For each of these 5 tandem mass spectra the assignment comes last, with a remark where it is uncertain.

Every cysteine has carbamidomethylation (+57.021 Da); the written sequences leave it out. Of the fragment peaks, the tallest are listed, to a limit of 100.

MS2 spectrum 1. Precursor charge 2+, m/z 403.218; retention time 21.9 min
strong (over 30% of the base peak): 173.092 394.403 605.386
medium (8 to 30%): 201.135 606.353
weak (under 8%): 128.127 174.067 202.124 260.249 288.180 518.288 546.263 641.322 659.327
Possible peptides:
  TANENKK at M+1 (prob. 40%)
  SLSEEIK (prob. 20%)
Explained peaks, assuming the first: {"b2": 173.092, "y4": 518.288}

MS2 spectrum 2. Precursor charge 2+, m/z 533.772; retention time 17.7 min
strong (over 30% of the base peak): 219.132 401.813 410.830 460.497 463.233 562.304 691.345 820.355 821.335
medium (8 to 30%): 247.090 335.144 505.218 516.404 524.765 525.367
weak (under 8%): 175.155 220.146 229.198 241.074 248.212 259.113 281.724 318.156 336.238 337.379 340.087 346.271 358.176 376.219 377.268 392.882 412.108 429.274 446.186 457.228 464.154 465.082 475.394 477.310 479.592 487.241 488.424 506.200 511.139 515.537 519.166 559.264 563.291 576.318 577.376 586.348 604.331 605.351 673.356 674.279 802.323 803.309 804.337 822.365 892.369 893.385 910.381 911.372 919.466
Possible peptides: unassigned

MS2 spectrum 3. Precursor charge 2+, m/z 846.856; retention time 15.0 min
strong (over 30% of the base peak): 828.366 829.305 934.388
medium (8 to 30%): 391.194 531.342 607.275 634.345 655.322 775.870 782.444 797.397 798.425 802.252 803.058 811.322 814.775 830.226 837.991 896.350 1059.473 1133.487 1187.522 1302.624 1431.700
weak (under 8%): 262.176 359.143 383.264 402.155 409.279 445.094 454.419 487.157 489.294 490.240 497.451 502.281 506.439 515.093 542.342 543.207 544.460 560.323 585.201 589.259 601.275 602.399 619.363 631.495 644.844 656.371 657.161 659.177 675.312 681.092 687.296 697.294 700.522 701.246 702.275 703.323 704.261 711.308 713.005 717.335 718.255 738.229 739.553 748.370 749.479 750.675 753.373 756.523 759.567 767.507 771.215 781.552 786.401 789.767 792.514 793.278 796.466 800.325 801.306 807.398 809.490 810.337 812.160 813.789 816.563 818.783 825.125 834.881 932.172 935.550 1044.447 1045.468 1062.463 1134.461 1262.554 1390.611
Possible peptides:
  AACQEAQHYQDESR (prob. 80%)
Explained peaks: {"y3": 391.194, "y11-NH3++": 687.296, "y13++": 811.322, "b8": 896.350, "y7": 934.388, "y8-H2O": 1044.447, "y8": 1062.463, "y9": 1133.487, "y10": 1262.554, "y11": 1390.611}

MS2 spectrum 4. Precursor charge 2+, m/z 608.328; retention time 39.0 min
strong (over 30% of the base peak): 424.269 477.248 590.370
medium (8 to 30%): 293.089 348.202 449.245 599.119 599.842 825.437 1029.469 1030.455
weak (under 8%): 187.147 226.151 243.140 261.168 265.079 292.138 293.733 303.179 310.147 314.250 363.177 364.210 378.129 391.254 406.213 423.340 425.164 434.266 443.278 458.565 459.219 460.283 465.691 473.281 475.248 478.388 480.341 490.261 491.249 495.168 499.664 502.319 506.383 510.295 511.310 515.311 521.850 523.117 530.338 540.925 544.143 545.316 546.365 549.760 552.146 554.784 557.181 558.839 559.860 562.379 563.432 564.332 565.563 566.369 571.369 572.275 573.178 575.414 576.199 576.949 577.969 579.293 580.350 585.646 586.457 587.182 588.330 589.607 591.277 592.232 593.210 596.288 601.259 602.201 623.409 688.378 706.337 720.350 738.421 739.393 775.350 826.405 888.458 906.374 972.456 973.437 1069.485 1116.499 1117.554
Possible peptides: unassigned

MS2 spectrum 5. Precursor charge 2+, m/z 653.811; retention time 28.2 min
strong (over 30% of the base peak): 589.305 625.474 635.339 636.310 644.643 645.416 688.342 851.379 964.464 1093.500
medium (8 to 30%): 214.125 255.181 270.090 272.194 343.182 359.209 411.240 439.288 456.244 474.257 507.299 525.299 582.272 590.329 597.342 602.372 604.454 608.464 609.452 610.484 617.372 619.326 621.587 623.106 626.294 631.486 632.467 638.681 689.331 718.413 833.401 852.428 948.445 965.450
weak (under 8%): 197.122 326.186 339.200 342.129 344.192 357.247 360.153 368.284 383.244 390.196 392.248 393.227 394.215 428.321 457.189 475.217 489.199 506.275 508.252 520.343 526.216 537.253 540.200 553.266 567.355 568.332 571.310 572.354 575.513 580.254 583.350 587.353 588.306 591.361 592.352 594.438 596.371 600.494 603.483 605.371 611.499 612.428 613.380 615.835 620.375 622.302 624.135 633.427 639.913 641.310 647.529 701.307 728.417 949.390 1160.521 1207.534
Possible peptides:
  VNELYVDDPDK (prob. 99%)
Theoretical neutral mass: 1305.6089 Da
Backbone bonds with an ion: 7 of 10
Explained peaks: {"b4": 456.244, "y4-NH3": 457.189, "b7": 833.401, "y7": 851.379, "b8": 948.445, "y8": 964.464, "y9": 1093.500, "b10": 1160.521, "y10": 1207.534}

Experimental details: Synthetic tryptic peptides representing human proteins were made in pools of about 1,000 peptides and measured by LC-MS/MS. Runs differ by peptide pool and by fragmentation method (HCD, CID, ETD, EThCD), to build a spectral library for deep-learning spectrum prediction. Fragmentation by CID; spectra measured on Orbitrap Fusion ETD. Origin: chemical peptide synthesis.